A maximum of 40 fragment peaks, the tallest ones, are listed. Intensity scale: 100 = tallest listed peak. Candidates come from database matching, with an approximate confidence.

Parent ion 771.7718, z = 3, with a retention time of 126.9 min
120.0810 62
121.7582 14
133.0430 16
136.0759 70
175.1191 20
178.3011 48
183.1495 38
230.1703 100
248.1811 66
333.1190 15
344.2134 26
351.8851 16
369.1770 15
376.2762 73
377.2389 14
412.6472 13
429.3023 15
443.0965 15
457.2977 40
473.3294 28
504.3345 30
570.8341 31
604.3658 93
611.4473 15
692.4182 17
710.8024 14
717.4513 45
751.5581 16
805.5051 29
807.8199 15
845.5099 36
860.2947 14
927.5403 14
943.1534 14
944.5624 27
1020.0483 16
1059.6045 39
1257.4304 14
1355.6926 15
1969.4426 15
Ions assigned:
376.2762	y1 +K(+229.16)
504.3345	y2 +Q
344.2134	b1 +(+229.16)-N
457.2977	b2 +L
604.3658	b3 +F
717.4513	b4 +I
845.5099	b5 +Q
1059.6045	b7 +VD
429.3023	a2
120.0810	F immonium
136.0759	Y immonium
230.1703	intact tag
Plausible peptides:
* (+229.16)-NLFIQVDYFPLTEQK(+229.16): 99%
Calculated monoisotopic mass: 2312.2822 Da
Precursor mass error: +4.9 ppm
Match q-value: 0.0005
Organism: Mus musculus
Neutral mass: 2312.294 Da
Order taken from the database: V6-D7, Y8-E13

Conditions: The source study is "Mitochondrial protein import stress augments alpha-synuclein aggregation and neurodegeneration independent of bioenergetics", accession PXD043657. The sample analysed here came from Mus musculus. The sample: material: spinal cord, Triton X-100 insoluble fraction; extract: 0.5% Triton X-100 insoluble fraction. Peptides were generated by digestion with trypsin. Instrument = Orbitrap Fusion Lumos.